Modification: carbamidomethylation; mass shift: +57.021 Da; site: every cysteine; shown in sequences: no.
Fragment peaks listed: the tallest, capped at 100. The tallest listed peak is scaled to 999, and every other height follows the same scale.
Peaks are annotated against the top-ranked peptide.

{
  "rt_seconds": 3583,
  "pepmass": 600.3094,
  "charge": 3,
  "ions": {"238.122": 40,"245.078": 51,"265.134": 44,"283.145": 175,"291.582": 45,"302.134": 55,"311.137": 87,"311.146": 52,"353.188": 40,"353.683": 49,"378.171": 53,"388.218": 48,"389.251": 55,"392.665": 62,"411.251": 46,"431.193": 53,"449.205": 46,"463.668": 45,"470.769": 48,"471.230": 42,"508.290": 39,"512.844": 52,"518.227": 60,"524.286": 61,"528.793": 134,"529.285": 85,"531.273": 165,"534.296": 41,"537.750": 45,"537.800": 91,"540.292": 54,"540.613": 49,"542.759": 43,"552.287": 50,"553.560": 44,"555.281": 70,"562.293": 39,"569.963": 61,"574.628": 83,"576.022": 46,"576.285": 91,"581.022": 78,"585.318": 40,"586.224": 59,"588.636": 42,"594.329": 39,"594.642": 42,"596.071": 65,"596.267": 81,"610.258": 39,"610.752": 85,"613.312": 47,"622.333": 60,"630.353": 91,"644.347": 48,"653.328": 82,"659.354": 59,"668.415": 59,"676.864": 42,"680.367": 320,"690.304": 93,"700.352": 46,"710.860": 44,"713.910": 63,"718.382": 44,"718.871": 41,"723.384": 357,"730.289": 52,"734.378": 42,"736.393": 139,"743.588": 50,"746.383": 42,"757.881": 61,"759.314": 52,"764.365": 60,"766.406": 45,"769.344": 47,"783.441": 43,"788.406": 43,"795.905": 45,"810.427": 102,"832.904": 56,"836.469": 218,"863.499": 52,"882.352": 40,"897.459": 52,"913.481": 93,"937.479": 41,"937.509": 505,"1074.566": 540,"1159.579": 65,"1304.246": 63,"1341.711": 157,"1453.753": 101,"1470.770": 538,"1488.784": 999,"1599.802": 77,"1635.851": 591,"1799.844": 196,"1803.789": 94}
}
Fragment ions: {"283.145": "a2", "302.134": "internal ETA", "311.137": "b2", "353.188": "y6-H2O²⁺", "353.683": "y6-NH3²⁺", "449.205": "internal FETA", "508.290": "y4", "528.793": "y9-H2O²⁺", "529.285": "y9-NH3²⁺", "585.318": "y10-H2O²⁺", "594.329": "y10²⁺", "594.642": "precursor-NH3³⁺", "680.367": "y12²⁺", "723.384": "y6", "736.393": "y13-NH3²⁺", "836.469": "y7", "937.509": "y8", "1074.566": "y9", "1341.711": "y12-H2O", "1470.770": "y13-H2O", "1488.784": "y13", "1635.851": "y14"}
Proposed peptide: YFETALHTINTGIYR (very strong, 98%)
Modifications: none; Explained intensity: 52%; Protein: Glycosyltransferase family protein-like protein (B3G4Q4); Position in protein: 70-84; Neutral mass: 1797.906 Da; Residues the ladder does not order: T4-A5, N10-T11, G12-R15

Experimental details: The analysed material came from Adineta vaga. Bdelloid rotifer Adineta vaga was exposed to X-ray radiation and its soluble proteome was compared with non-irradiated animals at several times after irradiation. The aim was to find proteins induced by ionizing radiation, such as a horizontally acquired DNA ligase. Recorded for this sample: material: whole animal soluble protein extract. The enzyme used for digestion was trypsin. What were the spectra measured on? timsTOF Pro.